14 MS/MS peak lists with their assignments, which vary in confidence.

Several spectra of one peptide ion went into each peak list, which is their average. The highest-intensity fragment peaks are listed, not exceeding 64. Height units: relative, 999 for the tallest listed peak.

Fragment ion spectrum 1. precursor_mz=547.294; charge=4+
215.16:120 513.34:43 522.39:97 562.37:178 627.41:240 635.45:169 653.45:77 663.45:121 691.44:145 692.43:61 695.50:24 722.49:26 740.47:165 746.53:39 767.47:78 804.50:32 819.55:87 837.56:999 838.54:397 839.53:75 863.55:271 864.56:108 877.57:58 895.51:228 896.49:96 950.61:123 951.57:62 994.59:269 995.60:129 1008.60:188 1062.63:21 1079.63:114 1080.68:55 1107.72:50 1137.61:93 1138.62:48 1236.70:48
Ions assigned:
522.39 → a5
627.41 → y5
635.45 → a6
663.45 → b6
722.49 → y6-H2O
740.47 → y6
837.56 → y7
838.54 → y7 isotope
863.55 → b8
864.56 → b8 isotope
950.61 → y8
951.57 → y8 isotope
994.59 → b9
995.60 → b9 isotope
1062.63 → y9-NH3
1079.63 → y9
1080.68 → y9 isotope
1107.72 → b10
1236.70 → b11
Leading candidate: VEIAHIAEMIELPIDHVEK - very strong, 99%

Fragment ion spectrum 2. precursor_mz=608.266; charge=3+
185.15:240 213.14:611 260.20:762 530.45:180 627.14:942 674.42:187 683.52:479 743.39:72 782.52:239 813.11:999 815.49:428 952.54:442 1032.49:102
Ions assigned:
260.20 → y2
782.52 → b14++
813.11 → y14++
815.49 → y7
952.54 → y8
Leading candidate: TPDMSAMHHDTSHDLK - strong, 90%

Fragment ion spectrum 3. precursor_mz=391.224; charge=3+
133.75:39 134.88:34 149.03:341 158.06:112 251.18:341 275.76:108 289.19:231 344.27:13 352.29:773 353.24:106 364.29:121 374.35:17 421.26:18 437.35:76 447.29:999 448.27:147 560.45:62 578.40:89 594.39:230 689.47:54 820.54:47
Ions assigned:
158.06 → y1-NH3
289.19 → y2
352.29 → b3
353.24 → b3 isotope
437.35 → a4
447.29 → y4
448.27 → y4 isotope
560.45 → b5-H2O
578.40 → b5
594.39 → y5
689.47 → y6-H2O
820.54 → y7
Leading candidate: TIHLLFSANR - strong, 90%

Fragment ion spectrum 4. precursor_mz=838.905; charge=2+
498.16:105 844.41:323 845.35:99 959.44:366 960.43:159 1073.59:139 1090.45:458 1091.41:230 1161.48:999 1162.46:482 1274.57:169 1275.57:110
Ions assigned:
498.16 → b6-H2O
844.41 → y8
845.35 → y8 isotope
959.44 → y9
960.43 → y9 isotope
1090.45 → y10
1091.41 → y10 isotope
1161.48 → y11
1162.46 → y11 isotope
1274.57 → y12
1275.57 → y12 isotope
Leading candidate: SGGNSIAMDANATAQLR - strong, 90%

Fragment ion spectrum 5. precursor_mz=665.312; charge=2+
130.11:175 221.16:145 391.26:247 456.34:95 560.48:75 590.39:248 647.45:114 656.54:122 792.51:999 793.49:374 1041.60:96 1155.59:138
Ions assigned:
130.11 → y1-NH3
391.26 → b4
590.39 → y6
656.54 → p-H2O++
792.51 → y8
793.49 → y8 isotope
1155.59 → y11
Leading candidate: SSDTFTTSDGIAK - strong, 90%

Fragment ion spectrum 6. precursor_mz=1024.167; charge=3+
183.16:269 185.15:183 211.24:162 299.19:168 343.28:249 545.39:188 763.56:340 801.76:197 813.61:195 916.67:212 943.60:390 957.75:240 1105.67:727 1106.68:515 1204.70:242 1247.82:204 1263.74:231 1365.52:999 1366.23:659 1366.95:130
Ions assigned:
211.24 → b2-H2O or b4-H2O++
343.28 → y7++
801.76 → y15++
1105.67 → y11
1106.68 → y11 isotope
1204.70 → y12
1365.52 → y25++
Leading candidate: VELPEAMDILEIDHNM(ox)VYGSIPAAAAER - weak, 45%; or VELPEAM(ox)DILEIDHNMVYGSIPAAAAER - very weak, 15%; or anything else - weak, 40%
The doubt is over which residue is modified.

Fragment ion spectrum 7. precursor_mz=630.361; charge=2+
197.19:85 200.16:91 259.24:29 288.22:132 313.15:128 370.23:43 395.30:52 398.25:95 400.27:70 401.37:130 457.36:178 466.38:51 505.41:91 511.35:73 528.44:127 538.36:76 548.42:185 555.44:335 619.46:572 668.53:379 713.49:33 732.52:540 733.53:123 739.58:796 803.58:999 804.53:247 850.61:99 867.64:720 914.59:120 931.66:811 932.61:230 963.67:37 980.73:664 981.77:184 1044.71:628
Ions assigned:
288.22 → y2
401.37 → y3
457.36 → b4
466.38 → y8++
511.35 → b5-NH3
528.44 → b5
548.42 → y4
619.46 → y5
732.52 → y6
733.53 → y6 isotope
803.58 → y7
804.53 → y7 isotope
914.59 → y8-NH3
931.66 → y8
932.61 → y8 isotope
1044.71 → y9
Leading candidate: SQLQALAM(ox)LLR - very strong, 99%

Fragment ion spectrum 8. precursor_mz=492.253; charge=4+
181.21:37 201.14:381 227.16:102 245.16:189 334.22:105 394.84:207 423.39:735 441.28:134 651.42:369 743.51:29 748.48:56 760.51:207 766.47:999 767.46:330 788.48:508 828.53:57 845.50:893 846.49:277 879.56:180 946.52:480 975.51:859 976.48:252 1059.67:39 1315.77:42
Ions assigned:
227.16 → y2-NH3
394.84 → b6++
423.39 → b7++ or b3-H2O
441.28 → b3
651.42 → y5
748.48 → y6-H2O
760.51 → a6
766.47 → y6
767.46 → y6 isotope
788.48 → b6
845.50 → b7
846.49 → b7 isotope
879.56 → y7
1059.67 → a9
1315.77 → b11
Leading candidate: RHFEAFGEILDLYMPK - strong, 90%

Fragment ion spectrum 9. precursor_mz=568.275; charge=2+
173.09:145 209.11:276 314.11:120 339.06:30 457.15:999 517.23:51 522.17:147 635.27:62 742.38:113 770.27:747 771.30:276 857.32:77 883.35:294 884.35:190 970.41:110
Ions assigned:
457.15 → b4
742.38 → a7
770.27 → b7
771.30 → b7 isotope
883.35 → b8
884.35 → b8 isotope
970.41 → b9
Leading candidate: TFHAPSEISF - strong, 90%

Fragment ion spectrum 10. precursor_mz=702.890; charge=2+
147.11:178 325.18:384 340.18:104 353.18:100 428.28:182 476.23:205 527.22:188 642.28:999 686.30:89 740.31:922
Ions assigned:
325.18 → b4-H2O
428.28 → a5
527.22 → y6-H2O
642.28 → y7
Leading candidate: TVAAIPLPPPPSSSA - weak, 60%; or anything else - weak, 40%

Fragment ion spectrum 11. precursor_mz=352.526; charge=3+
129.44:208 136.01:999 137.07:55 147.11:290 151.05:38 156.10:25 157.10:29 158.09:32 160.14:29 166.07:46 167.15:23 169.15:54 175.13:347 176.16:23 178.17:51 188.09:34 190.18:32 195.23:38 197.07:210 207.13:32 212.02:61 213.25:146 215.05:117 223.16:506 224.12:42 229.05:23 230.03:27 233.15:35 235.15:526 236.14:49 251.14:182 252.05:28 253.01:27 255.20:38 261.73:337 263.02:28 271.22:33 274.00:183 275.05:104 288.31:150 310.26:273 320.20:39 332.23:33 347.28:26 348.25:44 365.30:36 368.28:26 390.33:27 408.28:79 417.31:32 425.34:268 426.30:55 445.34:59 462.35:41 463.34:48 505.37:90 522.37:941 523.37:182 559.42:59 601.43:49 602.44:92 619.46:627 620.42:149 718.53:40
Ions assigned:
136.01 → Y immonium
147.11 → a2
175.13 → y1 or b2
213.25 → y3++
261.73 → y4++
271.22 → y2-NH3
288.31 → y2
310.26 → y5++ or a3
320.20 → b3-H2O
408.28 → y3-NH3
425.34 → y3
426.30 → y3 isotope
505.37 → y4-NH3
522.37 → y4
523.37 → y4 isotope
602.44 → y5-NH3
619.46 → y5
620.42 → y5 isotope
718.53 → y6
Leading candidate: SSYVPPHLR - very strong, 99%

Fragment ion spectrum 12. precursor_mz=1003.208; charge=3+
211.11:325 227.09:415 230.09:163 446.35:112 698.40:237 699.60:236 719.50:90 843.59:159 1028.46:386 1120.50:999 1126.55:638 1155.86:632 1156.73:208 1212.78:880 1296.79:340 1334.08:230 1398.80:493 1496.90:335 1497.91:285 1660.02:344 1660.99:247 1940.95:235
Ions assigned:
211.11 → b2-H2O
698.40 → b6
1120.50 → y21++
1126.55 → y10
1155.86 → y22++
1212.78 → y23++
1296.79 → y12
1334.08 → y25++
1496.90 → y14
1497.91 → y14 isotope
1660.02 → y15
1660.99 → y15 isotope
1940.95 → y18
Leading candidate: VEILENAGQLPLAYVTAVTHGLTEIAER - strong, 90%

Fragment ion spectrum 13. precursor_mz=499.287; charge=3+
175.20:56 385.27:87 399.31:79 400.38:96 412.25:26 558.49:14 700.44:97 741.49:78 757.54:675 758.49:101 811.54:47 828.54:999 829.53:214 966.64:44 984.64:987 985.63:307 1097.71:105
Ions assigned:
399.31 → b4
400.38 → y3
757.54 → y6
758.49 → y6 isotope
811.54 → y7-NH3
828.54 → y7
829.53 → y7 isotope
966.64 → y9-H2O
984.64 → y9
985.63 → y9 isotope
1097.71 → y10
Leading candidate: VLDAIGVADELRPK - strong, 90%

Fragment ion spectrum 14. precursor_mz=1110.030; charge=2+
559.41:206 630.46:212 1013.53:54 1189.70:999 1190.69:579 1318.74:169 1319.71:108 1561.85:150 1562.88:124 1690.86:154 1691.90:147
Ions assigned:
559.41 → y5
630.46 → y6
1013.53 → b9-NH3
1189.70 → y11
1190.69 → y11 isotope
1318.74 → y12
1319.71 → y12 isotope
1561.85 → y14
1562.88 → y14 isotope
1690.86 → y15
1691.90 → y15 isotope
Leading candidate: VNAMIEDQEPFEGEALLDAK - strong, 90%

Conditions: The sample was taken from Zea mays. The data were collected using HCD fragmentation. Fragments were measured at unit resolution, so match them within 0.5 m/z.